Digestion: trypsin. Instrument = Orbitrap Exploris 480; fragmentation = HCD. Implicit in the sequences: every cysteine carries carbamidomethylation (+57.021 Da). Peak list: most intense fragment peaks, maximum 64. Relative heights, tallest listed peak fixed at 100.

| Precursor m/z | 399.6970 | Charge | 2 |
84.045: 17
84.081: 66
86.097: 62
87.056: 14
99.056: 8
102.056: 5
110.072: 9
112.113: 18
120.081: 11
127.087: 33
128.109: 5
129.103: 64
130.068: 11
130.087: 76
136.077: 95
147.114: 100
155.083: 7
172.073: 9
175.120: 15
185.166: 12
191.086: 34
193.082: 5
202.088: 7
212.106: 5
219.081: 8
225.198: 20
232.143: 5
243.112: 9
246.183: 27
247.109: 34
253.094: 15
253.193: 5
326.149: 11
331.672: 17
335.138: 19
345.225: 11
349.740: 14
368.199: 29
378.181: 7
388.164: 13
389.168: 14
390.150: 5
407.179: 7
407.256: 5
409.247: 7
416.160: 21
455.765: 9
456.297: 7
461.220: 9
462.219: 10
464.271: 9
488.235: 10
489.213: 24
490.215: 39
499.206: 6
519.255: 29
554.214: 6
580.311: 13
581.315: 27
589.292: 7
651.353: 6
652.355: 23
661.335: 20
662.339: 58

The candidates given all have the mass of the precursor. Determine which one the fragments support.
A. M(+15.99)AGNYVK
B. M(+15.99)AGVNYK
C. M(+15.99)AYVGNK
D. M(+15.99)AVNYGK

A. Matched fragment ions of the b and y series: 7 for A, 5 for B, 4 for C and 4 for D.

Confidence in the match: confident
Fragment annotation: 147.114 (y1), 246.183 (y2), 409.247 (y3), 580.311 (y5), 651.353 (y6), 219.081 (b2), 390.150 (b4), 129.103 (y1-H2O), 130.087 (y1-NH3), 155.083 (b2-CH4SO), 212.106 (b3-CH4SO), 326.149 (b4-CH4SO), 489.213 (b5-CH4SO), 191.086 (a2), 243.112 (int. AGN), 335.138 (int. GNY), 84.081 (immonium K-NH3), 87.056 (immonium N), 136.077 (immonium Y)